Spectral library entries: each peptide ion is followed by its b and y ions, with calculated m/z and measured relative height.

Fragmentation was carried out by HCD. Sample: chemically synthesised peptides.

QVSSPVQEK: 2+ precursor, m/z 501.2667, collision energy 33
147.113: 100 [y1]
228.134: 15 [b2]
276.155: 16 [y2]
300.671: 34 [y5++]
315.166: 5 [b3]
344.187: 4 [y6++]
402.198: 10 [b4]
404.214: 29 [y3]
499.251: 3 [b5]
503.282: 17 [y4]
600.335: 100 [y5]
687.367: 27 [y6]
774.399: 89 [y7]
873.468: 8 [y8]

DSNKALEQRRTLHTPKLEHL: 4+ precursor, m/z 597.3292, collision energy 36
132.102: 28 [y1]
203.066: 26 [b2]
269.161: 100 [y2]
317.109: 3 [b3]
368.721: 36 [y6++]
398.203: 14 [y3]
419.245: 7 [y7++]
445.204: 3 [b4]
511.287: 18 [y4]
516.241: 4 [b5]
517.278: 11 [b13+++]
543.650: 40 [y13+++]
544.317: 15 [y9++]
550.961: 12 [b14+++]
586.664: 6 [y14+++]
594.840: 4 [y10++]
624.359: 14 [y15+++]
626.010: 12 [b16+++]
639.382: 13 [y5]
648.038: 44 [y16+++]
663.704: 11 [b17+++]
690.736: 31 [y17+++]
706.719: 17 [b18+++]
728.750: 28 [y18+++]
736.435: 28 [y6]
752.405: 20 [b19+++]
758.368: 13 [b7]
775.413: 16 [b13++]
825.937: 9 [b14++]
837.483: 18 [y7]
938.511: 6 [b16++]

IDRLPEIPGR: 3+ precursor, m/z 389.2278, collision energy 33
165.100: 20 [y3++]
175.119: 29 [y1]
193.113: 1 [b3++]
221.642: 1 [y4++]
229.118: 1 [b2]
232.140: 14 [y2]
249.655: 2 [b4++]
298.182: 6 [b5++]
329.193: 100 [y3]
334.690: 2 [y6++]
362.703: 3 [b6++]
385.219: 15 [b3]
391.232: 1 [y7++]
442.277: 11 [y4]
469.283: 10 [y8++]
496.282: 6 [b9++]
498.303: 14 [b4]
526.796: 25 [y9++]
571.320: 3 [y5]
595.356: 1 [b5]
668.373: 5 [y6]
724.399: 54 [b6]
781.457: 1 [y7]
837.483: 1 [b7]

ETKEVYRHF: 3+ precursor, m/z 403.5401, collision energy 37
166.086: 85 [y1]
303.145: 100 [y2]
311.658: 9 [y4++]
359.193: 11 [b3]
425.714: 9 [y6++]
459.246: 39 [y3]
622.310: 96 [y4]
721.378: 53 [y5]
850.421: 74 [y6]

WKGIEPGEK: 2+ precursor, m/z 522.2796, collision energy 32
147.113: 8 [y1]
276.155: 2 [y2]
280.140: 1 [y5++]
315.182: 9 [b2]
333.177: 2 [y3]
372.203: 2 [b3]
429.240: 21 [y8++]
430.230: 64 [y4]
485.287: 1 [b4]
559.272: 8 [y5]
614.330: 3 [b5]
672.356: 4 [y6]
729.378: 100 [y7]
768.404: 1 [b7]
857.473: 16 [y8]
897.446: 2 [b8]

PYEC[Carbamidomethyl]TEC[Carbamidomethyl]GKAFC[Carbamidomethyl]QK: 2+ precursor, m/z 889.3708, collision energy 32
261.123: 70 [b2]
275.171: 19 [y2]
390.166: 69 [b3]
435.202: 53 [y3]
550.197: 17 [b4]
582.270: 54 [y4]
653.308: 67 [y5]
759.313: 100 [y12++]
780.287: 17 [b6]
838.424: 54 [y7]
840.844: 64 [y13++]
998.455: 73 [y8]
1127.497: 37 [y9]
1228.545: 52 [y10]
1343.539: 14 [b11]
1517.618: 19 [y12]

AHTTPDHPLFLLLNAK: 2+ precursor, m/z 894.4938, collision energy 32
147.113: 15 [y1]
209.103: 100 [b2]
218.150: 19 [y2]
310.151: 37 [b3]
332.193: 28 [y3]
411.199: 16 [b4]
429.199: 2 [b8++]
445.277: 21 [y4]
485.741: 7 [b9++]
558.361: 12 [y5]
559.275: 21 [b10++]
583.358: 5 [y10++]
615.817: 36 [b11++]
623.278: 9 [b6]
671.445: 7 [y6]
672.359: 17 [b12++]
689.398: 13 [y12++]
728.901: 6 [b13++]
739.922: 7 [y13++]
760.337: 16 [b7]
785.922: 6 [b14++]
790.446: 9 [y14++]
818.513: 8 [y7]
821.441: 7 [b15++]
858.975: 7 [y15++]
931.598: 3 [y8]
970.474: 4 [b9]
1028.650: 39 [y9]
1117.542: 9 [b10]
1165.709: 19 [y10]
1230.627: 15 [b11]
1280.736: 3 [y11]
1343.711: 16 [b12]
1377.789: 39 [y12]
1456.795: 7 [b13]
1478.837: 11 [y13]
1570.838: 4 [b14]
1579.884: 14 [y14]

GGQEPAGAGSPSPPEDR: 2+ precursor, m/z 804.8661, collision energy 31
115.050: 4 [b2]
175.119: 11 [y1]
243.109: 28 [b3]
290.146: 8 [y2]
372.151: 26 [b4]
469.204: 3 [b5]
516.241: 9 [y4]
535.249: 1 [y11++]
540.241: 9 [b6]
597.263: 5 [b7]
613.294: 51 [y5]
619.294: 87 [y13++]
668.300: 19 [b8]
683.815: 5 [y14++]
700.326: 7 [y6]
725.321: 6 [b9]
797.379: 81 [y7]
812.353: 12 [b10]
884.411: 17 [y8]
941.432: 59 [y9]
996.438: 9 [b12]
1012.469: 18 [y10]
1069.491: 36 [y11]
1140.528: 13 [y12]
1237.581: 100 [y13]
1366.623: 5 [y14]

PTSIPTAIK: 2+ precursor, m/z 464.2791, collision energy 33
147.113: 19 [y1]
199.108: 27 [b2]
260.197: 10 [y2]
265.171: 1 [y5++]
286.140: 14 [b3]
331.234: 8 [y3]
399.224: 6 [b4]
432.282: 3 [y4]
529.334: 100 [y5]
597.324: 1 [b6]
642.419: 9 [y6]
668.361: 5 [b7]
729.451: 53 [y7]
781.445: 1 [b8]
830.498: 60 [y8]

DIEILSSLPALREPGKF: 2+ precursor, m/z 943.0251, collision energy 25
166.086: 6 [y1]
229.118: 7 [b2]
358.161: 34 [b3]
448.255: 16 [y4]
471.245: 38 [b4]
584.329: 25 [b5]
651.364: 4 [y12++]
671.361: 9 [b6]
707.906: 8 [y13++]
733.399: 10 [y6]
758.393: 6 [b7]
764.448: 11 [y14++]
828.970: 10 [y15++]
846.483: 3 [y7]
871.477: 5 [b8]
885.512: 11 [y16++]
1014.573: 100 [y9]
1127.657: 10 [y10]
1214.689: 11 [y11]
1301.721: 21 [y12]
1308.752: 4 [b12]
1414.805: 8 [y13]
1437.795: 7 [b13]